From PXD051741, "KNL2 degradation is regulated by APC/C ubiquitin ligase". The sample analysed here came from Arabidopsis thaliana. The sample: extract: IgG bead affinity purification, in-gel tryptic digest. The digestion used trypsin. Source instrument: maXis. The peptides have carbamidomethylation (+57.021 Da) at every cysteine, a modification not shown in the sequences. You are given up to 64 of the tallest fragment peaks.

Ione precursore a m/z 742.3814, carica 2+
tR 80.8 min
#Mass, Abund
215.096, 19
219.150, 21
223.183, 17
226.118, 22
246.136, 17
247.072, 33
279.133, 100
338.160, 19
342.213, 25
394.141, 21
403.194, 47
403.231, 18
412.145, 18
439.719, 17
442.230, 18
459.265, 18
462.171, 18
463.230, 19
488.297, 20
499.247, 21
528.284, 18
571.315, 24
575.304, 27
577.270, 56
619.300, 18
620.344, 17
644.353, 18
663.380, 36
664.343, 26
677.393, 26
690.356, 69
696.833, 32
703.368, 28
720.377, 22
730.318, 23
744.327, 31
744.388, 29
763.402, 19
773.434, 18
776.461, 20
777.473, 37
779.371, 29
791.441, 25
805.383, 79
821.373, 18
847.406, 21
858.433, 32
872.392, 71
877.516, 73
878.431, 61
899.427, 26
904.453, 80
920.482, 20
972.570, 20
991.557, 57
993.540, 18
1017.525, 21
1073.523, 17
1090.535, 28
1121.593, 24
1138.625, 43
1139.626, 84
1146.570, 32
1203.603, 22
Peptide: MDVFNTFIDLLR [85%]; something else [15%]
PTMs: none | Precursor mass error: -3.9 ppm | Cleavages seen: 5 of 11 | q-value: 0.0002 | Observed mass: 1482.748 Da | Stretches of unproven order: M1-D2, F7-R12
Ion assignments:
877.52	y(7)
991.56	y(8)
1138.63	y(9)
247.07	b(2)
1121.59	y(9)-NH3
776.46	y(6)